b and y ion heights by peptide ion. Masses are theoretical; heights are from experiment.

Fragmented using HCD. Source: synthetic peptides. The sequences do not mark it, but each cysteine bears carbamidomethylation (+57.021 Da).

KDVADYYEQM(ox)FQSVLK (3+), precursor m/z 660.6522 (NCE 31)
692.325 ... 100 "b(6)"
721.424 ... 68 "y(6)"
855.388 ... 52 "b(7)"
446.297 ... 40 "y(4)"
147.113 ... 38 "y(1)"
868.460 ... 37 "y(7)"
529.262 ... 36 "b(5)"
260.197 ... 30 "y(2)"
574.356 ... 26 "y(5)"
984.431 ... 25 "b(8)"
926.427 ... 20 "y(15)++"
996.518 ... 18 "y(8)"
244.129 ... 14 "b(2)"
343.198 ... 12 "b(3)"
414.235 ... 12 "b(4)"
1112.490 ... 12 "b(9)"
1125.561 ... 12 "y(9)"
359.265 ... 10 "y(3)"
630.266 ... 9 "b(10)++"
498.763 ... 5 "y(8)++"
1259.525 ... 4 "b(10)"
428.198 ... 3 "b(7)++"
434.733 ... 3 "y(7)++"
492.719 ... 3 "b(8)++"
556.748 ... 3 "b(9)++"
361.216 ... 2 "y(6)++"

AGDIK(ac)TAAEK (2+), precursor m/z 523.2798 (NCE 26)
689.383 ... 100 "y(6)"
519.277 ... 56 "y(5)"
244.093 ... 41 "b(3)"
401.737 ... 24 "y(7)++"
802.467 ... 21 "y(7)"
459.251 ... 18 "y(8)++"
917.494 ... 14 "y(8)"
418.230 ... 13 "y(4)"
347.193 ... 12 "y(3)"
357.177 ... 12 "b(4)"
487.761 ... 11 "y(9)++"
527.282 ... 11 "b(5)"
974.515 ... 11 "y(9)"
129.066 ... 9 "b(2)"
147.113 ... 9 "y(1)"
276.155 ... 8 "y(2)"
345.195 ... 4 "y(6)++"
699.367 ... 4 "b(7)"
899.447 ... 4 "b(9)"
628.330 ... 3 "b(6)"
770.404 ... 2 "b(8)"

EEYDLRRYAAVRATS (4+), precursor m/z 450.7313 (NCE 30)
421.914 ... 100 "y(11)+++"
514.611 ... 100 "y(13)+++"
460.257 ... 40 "y(12)+++"
557.625 ... 23 "y(14)+++"
106.050 ... 8 "y(1)"
434.236 ... 6 "y(4)"
533.304 ... 3 "y(5)"
604.341 ... 3 "y(6)"
259.092 ... 2 "b(2)"
675.378 ... 2 "y(7)"
207.098 ... 1 "y(2)"
332.186 ... 1 "y(9)+++"

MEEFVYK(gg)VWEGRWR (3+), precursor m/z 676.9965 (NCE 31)
884.950 ... 100 "y(12)++"
949.471 ... 57 "y(13)++"
820.428 ... 56 "y(11)++"
697.360 ... 43 "y(9)++"
746.894 ... 37 "y(10)++"
261.090 ... 28 "b(2)"
390.133 ... 13 "b(3)"
615.828 ... 10 "y(8)++"
494.759 ... 3 "y(7)++"
537.201 ... 3 "b(4)"
574.321 ... 3 "y(4)"
175.119 ... 2 "y(1)"
287.664 ... 2 "y(4)++"
361.198 ... 2 "y(2)"
445.225 ... 2 "y(6)++"
889.443 ... 1 "y(6)"

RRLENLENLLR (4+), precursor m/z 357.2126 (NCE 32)
335.193 ... 100 "b(5)++"
288.203 ... 49 "y(2)"
175.119 ... 35 "y(1)"
456.257 ... 30 "b(7)++"
278.172 ... 26 "b(4)++"
391.735 ... 25 "b(6)++"
513.278 ... 25 "b(8)++"
515.330 ... 24 "y(4)"
401.287 ... 14 "y(3)"
669.379 ... 6 "b(5)"
157.108 ... 2 "b(2)++"
626.362 ... 2 "b(10)++"

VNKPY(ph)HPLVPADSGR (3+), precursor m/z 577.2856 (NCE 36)
602.289 ... 100 "y(6)"
319.172 ... 36 "y(3)"
911.495 ... 32 "y(9)"
819.355 ... 30 "b(6)"
701.358 ... 23 "y(7)"
301.648 ... 20 "y(6)++"
694.822 ... 16 "y(12)++"
505.237 ... 10 "y(5)"
515.250 ... 9 "b(8)++"
410.181 ... 8 "b(6)++"
175.119 ... 6 "y(1)"
214.119 ... 6 "b(2)"
814.442 ... 6 "y(8)"
434.199 ... 5 "y(4)"
458.707 ... 4 "b(7)++"
524.780 ... 4 "y(10)++"
758.869 ... 4 "y(13)++"
1048.553 ... 4 "y(10)"
1128.560 ... 4 "b(9)"
646.295 ... 2 "y(11)++"
1029.492 ... 2 "b(8)"
232.140 ... 1 "y(2)"

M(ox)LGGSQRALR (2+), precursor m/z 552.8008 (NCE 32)
175.119 ... 100 "y(1)"
930.483 ... 26 "b(9)"
261.127 ... 21 "b(2)"
479.283 ... 19 "y(9)++"
359.240 ... 14 "y(3)"
422.741 ... 14 "y(8)++"
844.475 ... 11 "y(8)"
288.203 ... 5 "y(2)"
322.204 ... 5 "y(5)++"
318.148 ... 4 "b(3)"
394.230 ... 4 "y(7)++"
746.361 ... 4 "b(7)"
817.398 ... 4 "b(8)"
465.745 ... 3 "b(9)++"
365.720 ... 2 "y(6)++"

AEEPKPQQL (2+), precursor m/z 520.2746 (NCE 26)
201.087 ... 100 "b(2)"
710.420 ... 76 "y(6)"
330.130 ... 30 "b(3)"
839.462 ... 24 "y(7)"
485.272 ... 20 "y(4)"
780.389 ... 13 "b(7)"
132.102 ... 9 "y(1)"
260.160 ... 9 "y(2)"
454.727 ... 9 "b(8)++"
355.713 ... 7 "y(6)++"
908.447 ... 6 "b(8)"
613.367 ... 5 "y(5)"
420.235 ... 4 "y(7)++"
390.698 ... 2 "b(7)++"

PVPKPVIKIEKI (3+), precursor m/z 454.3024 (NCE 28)
582.889 ... 100 "y(10)++"
939.624 ... 78 "y(8)"
197.128 ... 76 "b(2)"
470.315 ... 37 "y(8)++"
132.102 ... 8 "y(1)"
630.419 ... 8 "y(5)"
260.197 ... 7 "y(2)"
534.363 ... 7 "y(9)++"
632.424 ... 7 "y(11)++"
422.276 ... 6 "b(4)"
502.324 ... 6 "y(4)"
743.503 ... 6 "y(6)"
615.403 ... 3 "b(11)++"
309.702 ... 2 "b(6)++"
315.713 ... 2 "y(5)++"
366.244 ... 2 "b(7)++"
618.397 ... 1 "b(6)"
842.571 ... 1 "y(7)"

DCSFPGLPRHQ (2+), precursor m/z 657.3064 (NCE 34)
804.448 ... 100 "y(7)"
537.289 ... 30 "y(4)"
276.065 ... 22 "b(2)"
402.727 ... 21 "y(7)++"
147.076 ... 19 "y(1)"
363.097 ... 18 "b(3)"
707.395 ... 13 "y(6)"
1038.548 ... 12 "y(9)"
951.516 ... 8 "y(8)"
284.135 ... 6 "y(2)"
519.778 ... 5 "y(9)++"
476.262 ... 3 "y(8)++"
650.373 ... 3 "y(5)"
440.236 ... 2 "y(3)"

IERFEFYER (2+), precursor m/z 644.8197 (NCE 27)
523.756 ... 100 "y(7)++"
175.119 ... 96 "y(1)"
1114.520 ... 61 "b(8)"
614.293 ... 43 "y(4)"
675.346 ... 38 "b(5)"
890.404 ... 31 "y(6)"
985.478 ... 22 "b(7)"
399.235 ... 21 "b(3)"
822.414 ... 20 "b(6)"
243.134 ... 15 "b(2)"
743.336 ... 12 "y(5)"
588.278 ... 9 "y(8)++"
304.162 ... 6 "y(2)"
467.225 ... 5 "y(3)"
546.303 ... 4 "b(4)"
493.243 ... 3 "b(7)++"

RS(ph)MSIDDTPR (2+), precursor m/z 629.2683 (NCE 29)
373.219 ... 100 "y(3)"
488.246 ... 48 "y(4)"
885.317 ... 33 "b(7)"
770.290 ... 19 "b(6)"
175.119 ... 17 "y(1)"
272.172 ... 16 "y(2)"
934.430 ... 16 "y(8)"
324.107 ... 14 "b(2)"
803.389 ... 9 "y(7)"
603.273 ... 8 "y(5)"
716.357 ... 7 "y(6)"
986.365 ... 5 "b(8)"

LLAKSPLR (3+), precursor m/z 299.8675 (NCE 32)
472.288 ... 100 "y(4)"
175.119 ... 66 "y(1)"
385.256 ... 50 "y(3)"
600.383 ... 33 "y(5)"
671.420 ... 22 "y(6)"
288.203 ... 11 "y(2)"
193.132 ... 6 "y(3)++"
227.175 ... 3 "b(2)"
300.695 ... 2 "y(5)++"
336.214 ... 2 "y(6)++"